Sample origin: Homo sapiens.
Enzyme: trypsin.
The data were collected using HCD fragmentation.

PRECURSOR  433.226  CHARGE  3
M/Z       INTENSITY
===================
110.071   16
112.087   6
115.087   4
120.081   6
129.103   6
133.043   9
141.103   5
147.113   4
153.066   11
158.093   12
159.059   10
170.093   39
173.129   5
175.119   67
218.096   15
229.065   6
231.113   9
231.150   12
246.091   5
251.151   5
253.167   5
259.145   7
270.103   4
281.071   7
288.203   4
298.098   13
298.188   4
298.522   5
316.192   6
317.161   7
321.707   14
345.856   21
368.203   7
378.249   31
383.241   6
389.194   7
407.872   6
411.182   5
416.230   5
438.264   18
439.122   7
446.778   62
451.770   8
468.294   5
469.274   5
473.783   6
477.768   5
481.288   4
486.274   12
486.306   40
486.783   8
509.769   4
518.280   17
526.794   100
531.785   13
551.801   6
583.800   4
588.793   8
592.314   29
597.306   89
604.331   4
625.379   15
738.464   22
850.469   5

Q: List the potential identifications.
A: NMC[Carbamidomethyl]HLRPTLR - almost certain, 99%

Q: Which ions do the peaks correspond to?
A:
110.071,immonium H
112.087,immonium R-NH3
133.043,immonium C(cam)
158.093,y1-NH3
175.119,y1
218.096,a2
229.065,b2-NH3
246.091,b2
251.151,int HL
270.103,int C[Carbamidomethyl]H-CO
288.203,y2
298.098,int C[Carbamidomethyl]H
298.188,y7+++
298.522,y7+++ M+1
321.707,y5++
378.249,y6++
411.182,int C[Carbamidomethyl]HL
438.264,y7-NH3++
446.778,y7++
468.294,y4-H2O
469.274,y4-NH3
486.306,y4
518.280,y8-NH3++
526.794,y8++
583.800,y9-NH3++
592.314,y9++
625.379,y5-NH3
738.464,y6-NH3